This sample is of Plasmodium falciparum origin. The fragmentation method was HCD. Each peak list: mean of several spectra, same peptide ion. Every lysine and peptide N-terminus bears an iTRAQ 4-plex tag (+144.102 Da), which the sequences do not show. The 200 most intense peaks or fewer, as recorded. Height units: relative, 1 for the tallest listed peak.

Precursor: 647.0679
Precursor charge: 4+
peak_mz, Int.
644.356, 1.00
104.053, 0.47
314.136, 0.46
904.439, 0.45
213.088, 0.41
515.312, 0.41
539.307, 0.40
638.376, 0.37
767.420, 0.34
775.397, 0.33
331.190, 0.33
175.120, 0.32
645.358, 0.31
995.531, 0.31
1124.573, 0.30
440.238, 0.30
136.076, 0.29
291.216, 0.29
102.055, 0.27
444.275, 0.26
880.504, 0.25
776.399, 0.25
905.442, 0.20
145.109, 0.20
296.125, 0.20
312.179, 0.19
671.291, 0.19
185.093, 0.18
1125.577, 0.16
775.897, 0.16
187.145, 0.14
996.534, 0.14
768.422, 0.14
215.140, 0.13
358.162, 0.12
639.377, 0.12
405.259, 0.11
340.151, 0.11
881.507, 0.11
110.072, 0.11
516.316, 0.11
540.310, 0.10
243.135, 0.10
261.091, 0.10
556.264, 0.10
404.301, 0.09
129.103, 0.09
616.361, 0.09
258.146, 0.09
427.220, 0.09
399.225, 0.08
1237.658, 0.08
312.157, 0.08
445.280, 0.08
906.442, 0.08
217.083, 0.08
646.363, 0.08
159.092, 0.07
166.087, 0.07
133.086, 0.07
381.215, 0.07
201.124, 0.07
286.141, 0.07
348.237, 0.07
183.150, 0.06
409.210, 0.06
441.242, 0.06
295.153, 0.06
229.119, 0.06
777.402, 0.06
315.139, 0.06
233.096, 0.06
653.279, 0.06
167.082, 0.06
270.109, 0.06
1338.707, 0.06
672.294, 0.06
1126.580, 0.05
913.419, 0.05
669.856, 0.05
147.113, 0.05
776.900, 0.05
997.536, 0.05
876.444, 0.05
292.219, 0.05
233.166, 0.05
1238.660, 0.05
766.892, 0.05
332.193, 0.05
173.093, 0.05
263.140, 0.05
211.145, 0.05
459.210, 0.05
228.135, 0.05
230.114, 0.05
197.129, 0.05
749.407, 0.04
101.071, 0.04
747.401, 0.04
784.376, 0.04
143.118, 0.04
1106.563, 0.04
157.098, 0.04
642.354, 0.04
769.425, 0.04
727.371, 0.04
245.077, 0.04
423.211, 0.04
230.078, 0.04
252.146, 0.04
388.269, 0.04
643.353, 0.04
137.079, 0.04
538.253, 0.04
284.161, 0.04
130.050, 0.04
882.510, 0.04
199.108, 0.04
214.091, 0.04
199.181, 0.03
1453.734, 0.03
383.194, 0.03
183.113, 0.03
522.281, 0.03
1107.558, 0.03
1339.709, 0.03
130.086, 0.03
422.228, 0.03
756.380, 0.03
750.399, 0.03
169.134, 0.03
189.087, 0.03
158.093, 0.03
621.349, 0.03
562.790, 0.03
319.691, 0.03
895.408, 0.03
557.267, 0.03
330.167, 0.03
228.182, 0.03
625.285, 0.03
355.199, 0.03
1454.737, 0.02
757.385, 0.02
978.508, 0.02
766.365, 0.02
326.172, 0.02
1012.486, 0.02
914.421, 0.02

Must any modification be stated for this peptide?
No, none.

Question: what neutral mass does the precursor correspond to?
2584.242 Da, found by subtracting 1.00728 from the m/z and multiplying the difference by 4.

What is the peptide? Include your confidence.
WLAEMEMPDTLEDLEVVQHR - near certain

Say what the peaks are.
Imm-Q 101.07
Imm-E 102.06
Imm-M 104.05
Imm-H 110.07
tag ion 145.11
y1-NH3 158.09
Imm-W 159.09
y1 175.12
int(PD-CO) 185.09
int(TL-CO) 187.15
int(DT-CO) 189.09
int(TL-H2O) 197.13
int(DL-CO) 201.12
int(PD) 213.09
int(PD) 13C 214.09
int(TL) 215.14
int(DT) 217.08
int(VQ) 228.14
int(DL) 229.12
int(EM-CO) 233.10
int(LE) 243.14
int(ED) 245.08
int(EM) 261.09
y2-NH3 295.15
int(PDT-H2O) 296.13
int(DTL-H2O) 312.16
y2 312.18
int(PDT) 314.14
int(PDT) 13C 315.14
y5 2+ 319.69
int(DTL) 330.17
b1 331.19
b1 13C 332.19
int(LED-H2O) 340.15
int(LED) 358.16
y3-H2O 422.23
y3-NH3 423.21
int(PDTL) 427.22
y3 440.24
y3 13C 441.24
b2 444.28
b2 13C 445.28
int(DTLE) 459.21
b3 515.31
b3 13C 516.32
y4-NH3 522.28
y4 539.31
y4 13C 540.31
int(PDTLE) 556.26
int(PDTLE) 13C 557.27
y9 2+ 562.79
a4 616.36
y5-NH3 621.35
y5 638.38
y5 13C 639.38
b4 644.36
b4 13C 645.36
b4 13C2 646.36
y11 2+ 669.86
int(PDTLED) 671.29
int(PDTLED) 13C 672.29
y12 2+ 727.37
a5 747.40
y6-H2O 749.41
y6-NH3 750.40
y13-H2O 2+ 766.89
y6 767.42
y6 13C 768.42
y6 13C2 769.43
b5 775.40
b5 13C 776.40
b5 13C2 777.40
a6 876.44
y7 880.50
y7 13C 881.51
y7 13C2 882.51
b6 904.44
b6 13C 905.44
b6 13C2 906.44
y8-NH3 978.51
y8 995.53
y8 13C 996.53
y8 13C2 997.54
y9-H2O 1106.56
y9-H2O 13C 1107.56
y9 1124.57
y9 13C 1125.58
y9 13C2 1126.58
y10 1237.66
y10 13C 1238.66
y11 1338.71
y11 13C 1339.71
y12 1453.73
y12 13C 1454.74